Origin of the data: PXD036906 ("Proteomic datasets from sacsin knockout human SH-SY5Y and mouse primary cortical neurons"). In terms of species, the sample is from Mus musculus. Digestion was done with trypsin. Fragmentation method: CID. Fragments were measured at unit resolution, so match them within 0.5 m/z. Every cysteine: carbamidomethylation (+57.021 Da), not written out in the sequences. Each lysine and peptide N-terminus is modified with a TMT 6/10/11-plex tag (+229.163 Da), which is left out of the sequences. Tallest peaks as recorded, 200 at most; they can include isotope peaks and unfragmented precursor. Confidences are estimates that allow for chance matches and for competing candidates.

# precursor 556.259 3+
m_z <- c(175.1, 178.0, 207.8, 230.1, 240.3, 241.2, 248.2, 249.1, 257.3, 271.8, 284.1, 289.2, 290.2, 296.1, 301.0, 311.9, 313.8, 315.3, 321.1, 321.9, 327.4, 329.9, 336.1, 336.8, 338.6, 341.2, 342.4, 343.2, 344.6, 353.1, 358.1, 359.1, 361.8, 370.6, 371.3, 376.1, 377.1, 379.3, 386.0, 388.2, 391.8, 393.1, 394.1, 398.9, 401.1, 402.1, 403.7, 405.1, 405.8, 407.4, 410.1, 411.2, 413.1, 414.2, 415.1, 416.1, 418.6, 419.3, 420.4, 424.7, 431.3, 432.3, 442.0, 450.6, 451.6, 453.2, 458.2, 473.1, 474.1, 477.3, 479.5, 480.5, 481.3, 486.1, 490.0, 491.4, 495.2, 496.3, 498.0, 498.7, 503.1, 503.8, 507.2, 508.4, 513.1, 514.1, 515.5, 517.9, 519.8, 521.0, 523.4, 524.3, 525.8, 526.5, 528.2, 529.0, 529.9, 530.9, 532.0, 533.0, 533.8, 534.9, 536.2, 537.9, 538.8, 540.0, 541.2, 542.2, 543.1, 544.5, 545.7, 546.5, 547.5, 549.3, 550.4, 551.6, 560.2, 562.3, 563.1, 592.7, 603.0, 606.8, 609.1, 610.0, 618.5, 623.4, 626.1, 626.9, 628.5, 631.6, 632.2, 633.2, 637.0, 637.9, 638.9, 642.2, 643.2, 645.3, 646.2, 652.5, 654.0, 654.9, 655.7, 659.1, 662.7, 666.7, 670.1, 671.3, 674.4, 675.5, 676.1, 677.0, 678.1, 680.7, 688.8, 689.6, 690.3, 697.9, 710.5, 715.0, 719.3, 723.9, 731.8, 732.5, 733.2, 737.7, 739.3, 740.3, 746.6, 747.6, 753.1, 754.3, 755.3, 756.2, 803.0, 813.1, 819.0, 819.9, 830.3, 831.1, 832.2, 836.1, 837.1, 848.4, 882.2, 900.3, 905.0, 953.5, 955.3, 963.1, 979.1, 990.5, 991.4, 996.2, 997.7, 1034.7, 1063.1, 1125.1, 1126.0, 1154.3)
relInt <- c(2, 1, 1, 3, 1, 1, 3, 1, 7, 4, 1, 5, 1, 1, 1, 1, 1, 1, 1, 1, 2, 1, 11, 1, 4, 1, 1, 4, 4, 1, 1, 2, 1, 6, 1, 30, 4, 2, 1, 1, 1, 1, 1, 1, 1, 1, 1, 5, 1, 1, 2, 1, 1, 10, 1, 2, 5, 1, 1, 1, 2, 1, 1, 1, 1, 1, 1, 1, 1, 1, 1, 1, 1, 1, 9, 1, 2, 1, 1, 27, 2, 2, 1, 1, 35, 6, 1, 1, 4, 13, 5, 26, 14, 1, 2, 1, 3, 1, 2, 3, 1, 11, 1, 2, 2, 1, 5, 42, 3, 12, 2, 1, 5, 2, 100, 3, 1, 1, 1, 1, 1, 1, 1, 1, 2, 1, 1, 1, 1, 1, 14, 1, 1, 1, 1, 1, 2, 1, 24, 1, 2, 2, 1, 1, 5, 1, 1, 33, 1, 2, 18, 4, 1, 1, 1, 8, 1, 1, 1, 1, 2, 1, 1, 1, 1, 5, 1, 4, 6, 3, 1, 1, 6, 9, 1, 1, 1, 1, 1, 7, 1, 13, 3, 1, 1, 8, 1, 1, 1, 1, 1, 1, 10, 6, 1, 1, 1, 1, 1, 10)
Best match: LAQECCYHSNR
Posterior probability: 99%
PTMs: only the fixed ones | Explained intensity: 60% | Cleavages seen: 10 of 10 | Organism: Mus musculus | Order not fixed by the main ion series: none
Annotated peaks: prec-18(3+) (550.4); b3 (542.2); y4 (513.1); b4 (671.3); y3 (376.1); y7(2+) (498.7); b3-18 (524.3); b8(2+) (646.2); y5 (676.1); y6 (836.1); b4(2+) (336.1); b7 (1154.3); b2 (414.2); b6 (991.4); y7-17(2+) or y7-18(2+) (490.0); b9(2+) (689.6); b10(2+) (746.6); y4 M+1 (514.1); y7 (996.2); y10(2+) (662.7); y2 (289.2); b1 (343.2); y5(2+) (338.6); y5 M+1 (677.0); y3 M+1 (377.1); b3 M+1 (543.1); y6 M+1 (837.1); b5(2+) (416.1); b2 M+1 (415.1)